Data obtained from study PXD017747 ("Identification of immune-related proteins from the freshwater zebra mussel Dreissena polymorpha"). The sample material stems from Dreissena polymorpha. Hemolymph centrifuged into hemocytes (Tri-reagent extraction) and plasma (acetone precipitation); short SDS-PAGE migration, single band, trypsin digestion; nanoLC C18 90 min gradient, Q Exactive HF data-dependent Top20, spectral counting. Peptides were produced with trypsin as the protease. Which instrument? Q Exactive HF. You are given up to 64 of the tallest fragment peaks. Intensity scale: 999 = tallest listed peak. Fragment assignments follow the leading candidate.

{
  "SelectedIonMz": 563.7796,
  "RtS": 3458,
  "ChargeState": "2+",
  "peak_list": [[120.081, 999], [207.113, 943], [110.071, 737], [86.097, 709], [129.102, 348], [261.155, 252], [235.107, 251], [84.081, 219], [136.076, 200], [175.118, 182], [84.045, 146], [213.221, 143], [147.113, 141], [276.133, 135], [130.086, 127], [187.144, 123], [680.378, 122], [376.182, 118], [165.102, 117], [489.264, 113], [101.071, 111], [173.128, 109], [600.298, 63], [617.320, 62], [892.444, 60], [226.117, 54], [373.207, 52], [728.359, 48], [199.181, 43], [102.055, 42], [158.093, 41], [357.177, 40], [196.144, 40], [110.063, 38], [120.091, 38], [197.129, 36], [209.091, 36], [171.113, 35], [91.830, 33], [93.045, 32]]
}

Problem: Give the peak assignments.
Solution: y1 at 147.113 | y2 at 261.155 | y3 at 376.182 | y4 at 489.264 | y5 at 617.320 | y7 at 892.444 | b2 at 235.107 | y1-H2O at 129.102 | y1-NH3 at 130.086 | y5-NH3 at 600.298 | y6-NH3 at 728.359 | a2 at 207.113 | internal FQ at 276.133 | internal QLD at 357.177 | imm Q-NH3 at 84.045 | imm K-NH3 at 84.081 | imm L/I at 86.097 | imm Q at 101.071 | imm F at 120.081

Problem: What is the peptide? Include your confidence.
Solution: {"SFFQQLDNK": "99%"}

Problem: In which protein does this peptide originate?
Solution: Protein-glucosylgalactosylhydroxylysine glucosidase (DPMN_096779, A0A9D4L912), residues 594 to 602.

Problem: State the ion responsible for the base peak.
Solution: m/z 120.081 is due to imm F, that is, the immonium ion of phenylalanine.

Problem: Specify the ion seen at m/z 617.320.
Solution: The ion observed at m/z 617.320 is y5. It represents the last 5 residues (QLDNK), charge 1+.